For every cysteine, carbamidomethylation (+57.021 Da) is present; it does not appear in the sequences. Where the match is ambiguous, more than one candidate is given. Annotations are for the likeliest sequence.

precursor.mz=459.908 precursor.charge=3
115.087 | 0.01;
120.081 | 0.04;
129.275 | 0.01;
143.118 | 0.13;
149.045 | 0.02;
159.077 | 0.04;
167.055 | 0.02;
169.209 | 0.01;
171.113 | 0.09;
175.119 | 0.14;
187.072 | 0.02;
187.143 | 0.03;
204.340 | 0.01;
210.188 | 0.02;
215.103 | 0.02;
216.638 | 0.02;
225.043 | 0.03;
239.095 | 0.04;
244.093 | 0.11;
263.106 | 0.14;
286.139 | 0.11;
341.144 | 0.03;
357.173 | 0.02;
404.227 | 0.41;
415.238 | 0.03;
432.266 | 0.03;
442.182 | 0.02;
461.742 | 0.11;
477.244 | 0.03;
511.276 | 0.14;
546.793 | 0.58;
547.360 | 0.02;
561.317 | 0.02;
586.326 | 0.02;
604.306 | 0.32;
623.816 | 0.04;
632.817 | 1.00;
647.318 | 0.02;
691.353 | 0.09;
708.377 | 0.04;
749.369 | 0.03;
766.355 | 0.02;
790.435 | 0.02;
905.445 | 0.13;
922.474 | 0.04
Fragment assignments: 175.119 = y(1), 432.266 = y(3), 216.638 = y(3)++, 708.377 = y(5), 404.227 = y(6)++, 922.474 = y(7), 461.742 = y(7)++, 511.276 = y(8)++, 546.793 = y(9)++, 604.306 = y(10)++, 632.817 = y(11)++, 171.113 = b(2), 286.139 = b(3), 357.173 = b(4), 415.238 = y(3)-NH3, 691.353 = y(5)-NH3, 905.445 = y(7)-NH3, 623.816 = y(11)-H2O++, 143.118 = a(2), 159.077 = int DA-CO, 187.072 = int DA, 215.103 = int VD, 244.093 = int GDA, 120.081 = Imm-F
Assignment: LGDAVDVFETRR [near certain]
Mods: none
Molecular formula: C59H96N18O20
Monoisotopic mass: 1376.7048 Da
Source protein: Nucleoporin p58/p45 (NUP58, Q9BVL2)
Residues: 425-436
Protein's organism: Homo sapiens
Neutral mass: 1376.702 Da
Order not shown by the fragments: F8-E9, T10-R11

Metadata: The sample derives from Homo sapiens. Fragmentation mode: HCD.